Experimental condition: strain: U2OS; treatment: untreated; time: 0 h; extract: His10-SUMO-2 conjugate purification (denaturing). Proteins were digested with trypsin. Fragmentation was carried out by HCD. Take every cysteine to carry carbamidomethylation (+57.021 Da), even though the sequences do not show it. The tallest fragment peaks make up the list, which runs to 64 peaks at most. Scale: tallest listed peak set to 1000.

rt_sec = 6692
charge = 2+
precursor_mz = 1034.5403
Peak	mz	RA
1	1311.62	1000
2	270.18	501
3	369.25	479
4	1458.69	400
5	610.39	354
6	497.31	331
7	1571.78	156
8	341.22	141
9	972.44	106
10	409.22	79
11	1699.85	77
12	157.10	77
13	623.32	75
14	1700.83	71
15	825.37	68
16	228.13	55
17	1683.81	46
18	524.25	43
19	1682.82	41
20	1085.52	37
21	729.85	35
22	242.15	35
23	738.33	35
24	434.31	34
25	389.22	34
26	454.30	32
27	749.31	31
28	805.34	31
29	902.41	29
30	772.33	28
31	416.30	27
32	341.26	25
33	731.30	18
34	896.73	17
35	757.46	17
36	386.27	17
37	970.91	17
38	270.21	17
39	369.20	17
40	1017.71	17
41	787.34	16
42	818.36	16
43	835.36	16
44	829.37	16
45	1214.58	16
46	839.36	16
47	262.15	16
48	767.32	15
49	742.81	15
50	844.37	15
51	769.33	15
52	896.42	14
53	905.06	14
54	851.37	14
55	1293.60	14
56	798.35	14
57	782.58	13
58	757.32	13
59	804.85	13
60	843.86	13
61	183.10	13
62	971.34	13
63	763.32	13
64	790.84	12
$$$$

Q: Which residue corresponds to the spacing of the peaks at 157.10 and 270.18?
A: Spacing 113.08 -> leucine or isoleucine (L/I), residue mass 113.08.

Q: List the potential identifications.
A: (+43.01)-LLVQLFPELFSDVDFSR, 99%

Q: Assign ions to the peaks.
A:
y11	1311.62
b2	270.18
b3	369.25
y12	1458.69
b5	610.39
b4	497.31
y13	1571.78
internal LVQ	341.22
y8	972.44
y3	409.22
b1	157.10
y5	623.32
y7	825.37
internal VQ	228.13
y14-NH3 iso1	1683.81
y4	524.25
y14-NH3	1682.82
y9	1085.52
y12²⁺	729.85
internal QL	242.15
internal QLF	389.22
internal LVQL	454.30
a3	341.26
b6	757.46
y10	1214.58
y2	262.15
y11-H2O	1293.60

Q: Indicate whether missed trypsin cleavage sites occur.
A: No, none.

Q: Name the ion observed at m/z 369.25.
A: The ion b3 gives the peak at m/z 369.25; it corresponds to the first 3 residues (LLV), charge 1+.